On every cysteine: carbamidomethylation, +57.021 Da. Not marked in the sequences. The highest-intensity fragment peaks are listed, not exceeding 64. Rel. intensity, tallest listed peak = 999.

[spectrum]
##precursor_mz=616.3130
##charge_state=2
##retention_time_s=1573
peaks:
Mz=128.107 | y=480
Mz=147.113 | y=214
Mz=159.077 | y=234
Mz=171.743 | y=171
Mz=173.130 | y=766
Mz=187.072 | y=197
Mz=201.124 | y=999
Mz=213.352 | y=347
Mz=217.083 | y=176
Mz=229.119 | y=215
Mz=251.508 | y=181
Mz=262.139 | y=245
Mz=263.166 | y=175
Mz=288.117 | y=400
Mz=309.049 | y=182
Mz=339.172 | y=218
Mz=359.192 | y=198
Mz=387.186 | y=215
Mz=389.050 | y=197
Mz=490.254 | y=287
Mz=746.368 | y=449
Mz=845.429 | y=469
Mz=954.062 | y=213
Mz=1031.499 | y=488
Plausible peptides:
* VTGEVQQVEDK | 0.99
Molecular formula: C51H86N14O21
Calculated mass: 1230.6092 Da
Precursor error: +1.8 ppm
Share of listed intensity explained: 70%
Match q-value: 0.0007
Species: Staphylococcus aureus
Neutral mass: 1230.611 Da
Marked peaks:
201.124	b2
173.130	a2
1031.499	y9
845.429	y7
746.368	y6
288.117	int TGE
490.254	y4
262.139	y2
159.077	int TG
387.186	b4
229.119	int EV
147.113	y1
359.192	a4
187.072	int GE

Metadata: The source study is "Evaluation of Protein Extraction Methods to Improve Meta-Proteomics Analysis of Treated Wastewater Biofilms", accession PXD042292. Digestion protease: trypsin. Data were collected on Q Exactive HF.